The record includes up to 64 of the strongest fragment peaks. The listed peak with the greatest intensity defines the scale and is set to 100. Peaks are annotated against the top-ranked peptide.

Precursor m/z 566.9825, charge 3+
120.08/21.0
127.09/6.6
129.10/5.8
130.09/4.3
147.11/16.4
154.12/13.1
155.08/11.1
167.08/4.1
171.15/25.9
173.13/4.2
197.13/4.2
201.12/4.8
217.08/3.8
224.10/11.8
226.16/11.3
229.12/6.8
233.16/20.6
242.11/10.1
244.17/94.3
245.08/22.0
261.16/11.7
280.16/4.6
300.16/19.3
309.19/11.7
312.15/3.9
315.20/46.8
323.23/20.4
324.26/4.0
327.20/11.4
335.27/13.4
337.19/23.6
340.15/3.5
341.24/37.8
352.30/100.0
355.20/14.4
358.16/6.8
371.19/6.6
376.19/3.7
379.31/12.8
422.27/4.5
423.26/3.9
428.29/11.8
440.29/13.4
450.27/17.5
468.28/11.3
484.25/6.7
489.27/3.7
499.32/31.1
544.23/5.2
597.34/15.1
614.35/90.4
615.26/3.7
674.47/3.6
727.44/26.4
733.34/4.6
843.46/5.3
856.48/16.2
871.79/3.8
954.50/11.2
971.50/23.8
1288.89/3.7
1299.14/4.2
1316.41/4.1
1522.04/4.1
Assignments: 244.17: y2; 614.35: y6; 315.20: y3; 499.32: y5; 727.44: y7; 971.50: y9; 337.19: b4-H2O; 245.08: int. DE; 120.08: imm F; 233.16: int. IF-CO; 300.16: int. IDA; 450.27: b5-H2O; 147.11: y1; 856.48: y8; 597.34: b6-H2O; 355.20: b4; 440.29: a5; 224.10: b3-H2O; 428.29: y4; 261.16: int. IF; 327.20: a4; 226.16: y2-H2O; 468.28: b5; 954.50: b9-H2O; 155.08: b2; 242.11: b3; 229.12: int. LD; 358.16: int. LDE; 127.09: a2; 371.19: int. DAIA; 129.10: y1-H2O; 843.46: b8; 201.12: int. SI; 130.09: y1-NH3; 173.13: int. SI-CO; 217.08: int. DE-CO; 376.19: int. FLD; 489.27: int. IFLD; 340.15: int. LDE-H2O
Peptide call: GPSIIFLDEIDAIAPK
Estimated confidence: 99%
Modifications: none | Formula: C79H127N17O24 | Monoisotopic mass: 1697.9240 Da | Explained intensity: 69% | Bonds covered: 13 of 15 | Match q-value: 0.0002 | Order taken from the database: G1-P2, F6-L7

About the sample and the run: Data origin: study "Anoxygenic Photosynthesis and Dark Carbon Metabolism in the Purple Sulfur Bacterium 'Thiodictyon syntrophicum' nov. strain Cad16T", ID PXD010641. The biological material was derived from Candidatus Thiodictyon syntrophicum str. Cad16. Experimental condition: strain: Cad16T; genome: GCA_002813775.1; material: cells from in situ dialysis bag culture; medium: autotrophic Pfennig's medium II; setting: Lake Cadagno chemocline, in situ. The protease used was trypsin. MS2 spectra: HCD, acquired on Q Exactive.